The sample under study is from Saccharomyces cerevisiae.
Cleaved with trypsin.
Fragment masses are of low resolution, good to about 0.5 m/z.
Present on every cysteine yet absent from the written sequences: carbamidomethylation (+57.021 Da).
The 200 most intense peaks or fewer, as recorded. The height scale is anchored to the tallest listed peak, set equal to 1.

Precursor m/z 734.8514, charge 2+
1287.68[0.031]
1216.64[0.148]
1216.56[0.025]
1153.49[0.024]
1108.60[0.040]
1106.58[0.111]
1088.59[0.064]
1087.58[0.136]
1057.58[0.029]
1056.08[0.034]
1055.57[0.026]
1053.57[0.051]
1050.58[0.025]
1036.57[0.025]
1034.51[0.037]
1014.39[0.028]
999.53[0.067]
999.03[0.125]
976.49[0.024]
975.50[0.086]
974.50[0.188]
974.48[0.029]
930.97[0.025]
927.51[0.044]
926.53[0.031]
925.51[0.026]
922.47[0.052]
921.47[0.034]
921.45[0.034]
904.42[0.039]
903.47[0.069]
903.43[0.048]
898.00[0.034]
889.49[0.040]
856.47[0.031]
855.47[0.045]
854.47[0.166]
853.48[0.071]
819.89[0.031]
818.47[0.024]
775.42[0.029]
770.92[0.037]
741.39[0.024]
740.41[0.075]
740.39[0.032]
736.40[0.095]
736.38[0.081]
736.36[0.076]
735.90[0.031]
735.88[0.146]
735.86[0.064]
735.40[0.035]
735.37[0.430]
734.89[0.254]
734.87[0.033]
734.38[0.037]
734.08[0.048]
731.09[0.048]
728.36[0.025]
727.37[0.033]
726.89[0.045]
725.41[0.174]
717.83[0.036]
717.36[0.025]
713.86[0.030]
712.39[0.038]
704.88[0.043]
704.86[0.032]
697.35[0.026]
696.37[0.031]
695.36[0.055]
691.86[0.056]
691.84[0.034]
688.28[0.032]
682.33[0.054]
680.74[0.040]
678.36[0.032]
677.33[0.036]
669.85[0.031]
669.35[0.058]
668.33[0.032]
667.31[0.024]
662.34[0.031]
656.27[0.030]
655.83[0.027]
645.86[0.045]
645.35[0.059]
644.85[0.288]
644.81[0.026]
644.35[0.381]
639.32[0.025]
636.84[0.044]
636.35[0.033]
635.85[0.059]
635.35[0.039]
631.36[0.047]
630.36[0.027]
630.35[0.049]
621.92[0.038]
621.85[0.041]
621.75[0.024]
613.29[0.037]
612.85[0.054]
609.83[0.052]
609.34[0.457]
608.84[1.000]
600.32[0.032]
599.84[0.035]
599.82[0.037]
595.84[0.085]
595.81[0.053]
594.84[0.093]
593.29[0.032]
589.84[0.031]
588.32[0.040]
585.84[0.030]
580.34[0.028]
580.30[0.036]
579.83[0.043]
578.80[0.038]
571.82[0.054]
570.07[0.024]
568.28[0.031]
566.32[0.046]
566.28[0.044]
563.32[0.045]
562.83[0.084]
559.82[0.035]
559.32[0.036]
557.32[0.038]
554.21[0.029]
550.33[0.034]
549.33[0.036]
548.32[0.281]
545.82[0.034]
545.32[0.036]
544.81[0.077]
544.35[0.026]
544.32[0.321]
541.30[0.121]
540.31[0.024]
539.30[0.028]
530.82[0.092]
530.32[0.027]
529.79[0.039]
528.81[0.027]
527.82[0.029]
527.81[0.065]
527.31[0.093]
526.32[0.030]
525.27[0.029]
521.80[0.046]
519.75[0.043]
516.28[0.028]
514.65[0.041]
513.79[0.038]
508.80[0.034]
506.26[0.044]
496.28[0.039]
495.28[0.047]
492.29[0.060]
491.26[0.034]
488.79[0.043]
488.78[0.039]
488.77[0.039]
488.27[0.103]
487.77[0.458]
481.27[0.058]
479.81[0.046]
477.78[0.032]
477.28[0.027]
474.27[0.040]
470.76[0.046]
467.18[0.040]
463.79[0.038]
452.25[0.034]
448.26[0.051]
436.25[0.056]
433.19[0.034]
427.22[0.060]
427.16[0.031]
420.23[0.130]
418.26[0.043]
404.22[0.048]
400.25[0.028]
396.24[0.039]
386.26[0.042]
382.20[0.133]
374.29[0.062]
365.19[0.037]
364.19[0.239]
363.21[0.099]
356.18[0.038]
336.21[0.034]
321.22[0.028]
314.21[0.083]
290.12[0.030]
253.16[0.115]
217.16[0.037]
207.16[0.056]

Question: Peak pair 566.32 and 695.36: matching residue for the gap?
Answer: Between the peaks lies a gap of 129.04, matching glutamate (E), for which the residue mass is 129.04.

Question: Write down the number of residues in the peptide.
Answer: The peptide has 13 residues.

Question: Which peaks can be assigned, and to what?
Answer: [(253.16, "y2 +AY"), (382.20, "y3 +E"), (495.28, "y4 +L"), (566.32, "y5 +A"), (695.36, "y6 +E"), (921.47, "y8 +PE"), (1106.58, "y10 +GK"), (363.21, "b3 +YAQ"), (420.23, "b4 +G"), (548.32, "b5 +K"), (974.50, "b9"), (487.77, "b9^2"), (1087.58, "b10 +L"), (544.32, "b10^2"), (1216.64, "b11 +E"), (364.19, "y3-H2O"), (677.33, "y6-H2O"), (217.16, "b2-H2O"), (530.32, "b5-H2O"), (207.16, "a2"), (608.84, "b11^2 or y11-H2O^2"), (644.35, "b12^2 or y12-H2O^2"), (365.19, "y3-H2O M+1"), (549.33, "b5 M+1"), (696.37, "y6 M+1"), (975.50, "b9 M+1")]

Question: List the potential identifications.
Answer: YAQGKPEEALEAY (almost certain)

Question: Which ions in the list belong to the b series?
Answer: b3, b4, b5, b9, b10 and b11.

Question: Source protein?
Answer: Small glutamine-rich tetratricopeptide repeat-containing protein 2 (SGT2, Q12118), residues 181 to 193.

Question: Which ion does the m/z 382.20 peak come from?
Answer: mz=382.20; ion=y3; description=the last 3 residues (EAY), charge 1+

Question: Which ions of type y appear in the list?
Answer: y2, y3, y4, y5, y6, y8 and y10.